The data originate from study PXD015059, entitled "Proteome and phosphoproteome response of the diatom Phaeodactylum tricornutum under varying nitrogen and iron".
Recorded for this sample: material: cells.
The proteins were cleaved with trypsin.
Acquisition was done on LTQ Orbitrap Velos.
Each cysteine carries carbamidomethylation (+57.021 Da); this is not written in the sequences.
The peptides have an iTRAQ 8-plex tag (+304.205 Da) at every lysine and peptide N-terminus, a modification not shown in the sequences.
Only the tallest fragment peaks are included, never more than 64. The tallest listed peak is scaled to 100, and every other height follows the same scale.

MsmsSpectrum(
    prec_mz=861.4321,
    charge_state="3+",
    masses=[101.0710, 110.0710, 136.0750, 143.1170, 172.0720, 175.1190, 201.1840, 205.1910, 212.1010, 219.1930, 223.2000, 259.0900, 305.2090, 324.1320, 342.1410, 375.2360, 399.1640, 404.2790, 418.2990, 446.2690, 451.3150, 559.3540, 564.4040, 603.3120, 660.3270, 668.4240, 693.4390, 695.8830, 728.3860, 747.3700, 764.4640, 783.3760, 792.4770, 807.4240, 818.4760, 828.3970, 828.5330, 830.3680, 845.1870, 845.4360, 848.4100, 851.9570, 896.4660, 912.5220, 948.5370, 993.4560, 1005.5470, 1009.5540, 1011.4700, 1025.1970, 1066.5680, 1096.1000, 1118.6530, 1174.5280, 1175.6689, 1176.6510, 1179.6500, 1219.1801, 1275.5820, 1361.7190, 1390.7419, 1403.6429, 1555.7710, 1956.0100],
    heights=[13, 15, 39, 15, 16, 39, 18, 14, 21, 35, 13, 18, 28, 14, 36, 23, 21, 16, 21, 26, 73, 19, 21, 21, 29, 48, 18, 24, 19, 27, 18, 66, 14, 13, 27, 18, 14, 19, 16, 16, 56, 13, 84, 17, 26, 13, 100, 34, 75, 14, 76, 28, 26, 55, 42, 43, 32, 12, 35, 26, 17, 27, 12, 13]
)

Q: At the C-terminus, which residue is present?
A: Residue: arginine (R).

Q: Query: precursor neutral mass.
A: The calculation (m/z − 1.00728) × 3 returns 2581.274 Da.

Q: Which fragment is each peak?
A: 101.0710 immonium Q, 136.0750 immonium Y, 175.1190 y1, 603.3120 y5, 660.3270 y6, 747.3700 y7, 783.3760 b4, 848.4100 y8, 896.4660 b5, 993.4560 y9-H2O, 1009.5540 b6, 1011.4700 y9, 1066.5680 b7, 1174.5280 y10, 1179.6500 b8, 1275.5820 y11, 1390.7419 b10-H2O, 1403.6429 y12

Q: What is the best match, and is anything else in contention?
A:
1. EAYDILGLQTYYTSGPTETR, probability 99%

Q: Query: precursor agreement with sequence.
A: Calculation gives m/z 861.4358, hence an error of -4.3 ppm.

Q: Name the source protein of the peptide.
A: Obg-like ATPase homolog (PTTT1_LOCUS25621, A0A8J9T6V9), residues 231 to 250.

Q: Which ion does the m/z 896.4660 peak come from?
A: m/z 896.4660 represents b5, namely the first 5 residues (EAYDI), charge 1+.